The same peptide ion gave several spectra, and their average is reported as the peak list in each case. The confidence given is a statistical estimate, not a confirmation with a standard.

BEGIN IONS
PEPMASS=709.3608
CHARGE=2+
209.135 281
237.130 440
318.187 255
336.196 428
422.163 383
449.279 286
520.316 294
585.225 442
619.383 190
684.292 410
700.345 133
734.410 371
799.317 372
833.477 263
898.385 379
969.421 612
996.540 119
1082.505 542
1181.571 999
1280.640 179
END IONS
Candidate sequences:
1) HVVLAVDVYC(cam)DK | firm, 99%
Matched intensity: 100%
Bond coverage: 9 of 11
Order not shown by the fragments: C10-K12
Annotation:
209.135: a2
237.130: b2
318.187: b3-H2O
336.196: b3
422.163: y3
449.279: b4
520.316: b5
585.225: y4
619.383: b6
684.292: y5
700.345: p-H2O++
734.410: b7
799.317: y6
833.477: b8
898.385: y7
969.421: y8
996.540: b9
1082.505: y9
1181.571: y10
1280.640: y11

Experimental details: The analysed material came from Zea mays. Precursors were fragmented using CID.